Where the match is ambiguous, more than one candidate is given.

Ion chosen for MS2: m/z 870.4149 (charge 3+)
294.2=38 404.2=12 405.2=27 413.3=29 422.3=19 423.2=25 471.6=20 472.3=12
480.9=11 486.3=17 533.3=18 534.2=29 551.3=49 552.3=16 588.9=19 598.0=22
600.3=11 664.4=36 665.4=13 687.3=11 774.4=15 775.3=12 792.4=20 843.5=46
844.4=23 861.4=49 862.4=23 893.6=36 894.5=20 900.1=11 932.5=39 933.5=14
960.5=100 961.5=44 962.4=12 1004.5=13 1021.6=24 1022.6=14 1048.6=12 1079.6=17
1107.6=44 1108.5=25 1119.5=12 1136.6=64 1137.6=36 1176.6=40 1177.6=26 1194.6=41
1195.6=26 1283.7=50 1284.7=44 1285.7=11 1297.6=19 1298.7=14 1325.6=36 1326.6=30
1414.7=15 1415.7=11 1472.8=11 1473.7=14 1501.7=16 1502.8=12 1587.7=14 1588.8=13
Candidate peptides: {"RTVEGGSSSVFSMFDQTQIQEFK isolated at M+1": 0.90}
Mods: none
Formula: C113H174N30O39S
Theoretical neutral mass: 2607.2275 Da
Intensity explained: 78%
Backbone bonds with an ion: 17 of 22
Taxon: Homo sapiens
Neutral mass: 2608.223 Da (M+1 peak)
Order not fixed by the main ion series: R1-E4, F22-K23
Annotated peaks: 294.2 y2, 405.2 y3-H2O, 423.2 y3, 480.9 b10²⁺, 486.3 b4, 533.3 y4-H2O, 534.2 y4-NH3, 551.3 y4, 552.3 y4 M+1, 588.9 b12-H2O²⁺, 598.0 b12²⁺, 600.3 b6, 664.4 y5, 665.4 y5 M+1, 687.3 b7, 774.4 b8, 792.4 y6, 843.5 b9-H2O, 861.4 b9, 862.4 b9 M+1, 893.6 y7, 894.5 y7 M+1, 900.1 b17-H2O²⁺, 932.5 a10, 960.5 b10, 1004.5 y8-NH3, 1021.6 y8, 1022.6 y8 M+1, 1107.6 b11, 1108.5 b11 M+1, 1119.5 y9-NH3, 1136.6 y9, 1137.6 y9 M+1, 1194.6 b12, 1195.6 b12 M+1, 1283.7 y10, 1284.7 y10 M+1, 1325.6 b13, 1326.6 b13 M+1, 1414.7 y11, 1415.7 y11 M+1, 1472.8 b14, 1501.7 y12, 1502.8 y12 M+1, 1587.7 b15, 1588.8 b15 M+1

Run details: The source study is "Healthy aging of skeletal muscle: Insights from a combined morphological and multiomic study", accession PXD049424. Material from Homo sapiens was analysed. The sample: material: skeletal muscle biopsy; clinical group: healthy (no neuromuscular disorder); extract: whole tissue protein lysate, tryptic digest. Proteins were cut into peptides with trypsin. Instrument: Orbitrap Fusion Lumos; fragmentation: HCD. Expect fragment mass errors of up to 0.5 m/z.